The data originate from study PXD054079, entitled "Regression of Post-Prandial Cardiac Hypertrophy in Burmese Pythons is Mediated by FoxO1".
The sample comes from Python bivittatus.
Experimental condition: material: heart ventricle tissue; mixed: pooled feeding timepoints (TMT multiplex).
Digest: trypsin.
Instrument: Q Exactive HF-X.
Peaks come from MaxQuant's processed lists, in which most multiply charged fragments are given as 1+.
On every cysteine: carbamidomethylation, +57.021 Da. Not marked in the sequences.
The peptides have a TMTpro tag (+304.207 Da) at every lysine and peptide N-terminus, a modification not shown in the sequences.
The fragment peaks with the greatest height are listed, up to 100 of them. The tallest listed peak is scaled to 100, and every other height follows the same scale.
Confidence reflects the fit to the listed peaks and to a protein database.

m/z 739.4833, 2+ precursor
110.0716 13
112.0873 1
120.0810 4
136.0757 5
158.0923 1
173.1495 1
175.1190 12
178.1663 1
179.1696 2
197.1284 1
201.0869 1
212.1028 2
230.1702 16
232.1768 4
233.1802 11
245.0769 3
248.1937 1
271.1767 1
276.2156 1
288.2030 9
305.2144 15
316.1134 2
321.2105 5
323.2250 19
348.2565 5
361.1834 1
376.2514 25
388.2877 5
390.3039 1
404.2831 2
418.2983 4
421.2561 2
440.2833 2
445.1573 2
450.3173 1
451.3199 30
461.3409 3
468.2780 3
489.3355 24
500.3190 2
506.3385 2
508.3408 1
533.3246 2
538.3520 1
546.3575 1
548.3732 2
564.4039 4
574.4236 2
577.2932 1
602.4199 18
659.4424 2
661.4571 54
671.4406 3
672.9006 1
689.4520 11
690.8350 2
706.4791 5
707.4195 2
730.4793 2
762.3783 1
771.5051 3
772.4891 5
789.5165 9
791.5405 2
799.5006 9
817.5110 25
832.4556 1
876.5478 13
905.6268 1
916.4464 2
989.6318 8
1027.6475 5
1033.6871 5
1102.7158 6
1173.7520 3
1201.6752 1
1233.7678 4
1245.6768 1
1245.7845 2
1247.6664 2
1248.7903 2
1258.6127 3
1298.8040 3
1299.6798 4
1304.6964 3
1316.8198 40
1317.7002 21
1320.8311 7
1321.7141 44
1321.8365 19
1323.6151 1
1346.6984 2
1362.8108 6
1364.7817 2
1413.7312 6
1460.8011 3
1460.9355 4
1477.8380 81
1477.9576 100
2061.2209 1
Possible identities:
1. AILSQPLK (prob. 99%)
PTMs: only the fixed ones | Cleavages seen: 7 of 7 | Species: Python bivittatus | Observed mass: 1476.952 Da
Annotation: 1477.9576 p | 661.4571 y3 | 451.3199 y1 | 376.2514 b1 | 817.5110 b5 | 489.3355 b2 | 602.4199 b3 | 305.2144 tag ion | 876.5478 y5 | 689.4520 b4 | 799.5006 b5-H2O | 789.5165 y4 | 989.6318 y6 | 1102.7158 y7 | 772.4891 y4-NH3 | 348.2565 a1 | 1027.6475 b7 | 564.4039 y2 | 671.4406 b4-H2O | 461.3409 a2 | 771.5051 y4-H2O | 574.4236 a3 | 730.4793 p-H2O++